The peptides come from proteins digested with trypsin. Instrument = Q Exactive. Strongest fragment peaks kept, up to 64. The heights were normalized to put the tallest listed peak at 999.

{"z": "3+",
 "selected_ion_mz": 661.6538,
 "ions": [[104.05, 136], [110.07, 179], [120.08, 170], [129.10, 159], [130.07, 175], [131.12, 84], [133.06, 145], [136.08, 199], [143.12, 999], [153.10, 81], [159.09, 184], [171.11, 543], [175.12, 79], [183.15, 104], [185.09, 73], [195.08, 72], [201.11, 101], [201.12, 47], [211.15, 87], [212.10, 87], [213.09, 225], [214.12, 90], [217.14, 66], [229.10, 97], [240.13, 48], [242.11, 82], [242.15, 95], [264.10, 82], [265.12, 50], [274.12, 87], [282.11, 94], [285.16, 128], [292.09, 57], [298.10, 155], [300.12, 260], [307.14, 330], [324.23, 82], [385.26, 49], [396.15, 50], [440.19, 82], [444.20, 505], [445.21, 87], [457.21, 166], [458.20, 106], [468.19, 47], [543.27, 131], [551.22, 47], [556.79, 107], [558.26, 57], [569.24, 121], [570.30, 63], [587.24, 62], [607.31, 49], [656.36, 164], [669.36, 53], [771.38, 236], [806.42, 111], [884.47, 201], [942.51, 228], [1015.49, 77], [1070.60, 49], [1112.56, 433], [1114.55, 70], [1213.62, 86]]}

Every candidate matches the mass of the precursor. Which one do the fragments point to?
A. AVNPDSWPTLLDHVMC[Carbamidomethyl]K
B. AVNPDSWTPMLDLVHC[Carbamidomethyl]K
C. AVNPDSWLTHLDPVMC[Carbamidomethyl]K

AVNPDSWTPMLDLVHC[Carbamidomethyl]K, labeled B.

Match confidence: high, 99%
Labelled peaks:
mz,ion
104.05,Imm-M
110.07,Imm-H
129.10,y1-H2O
143.12,a2
153.10,b2-H2O
159.09,Imm-W
171.11,b2
185.09,int. PD-CO
201.11,int. PM-CO
212.10,int. NP
213.09,int. PD
214.12,int. VN
229.10,int. PM
274.12,int. SW
282.11,int. PDS-H2O
285.16,b3
298.10,int. HC[Carbamidomethyl]
300.12,int. PDS
307.14,y2
444.20,y3
457.21,int. PMLD
543.27,y4
556.79,y9²⁺
570.30,int. PMLDL
607.31,y10²⁺
656.36,y5
771.38,y6
884.47,y7
1015.49,y8
1112.56,y9
1213.62,y10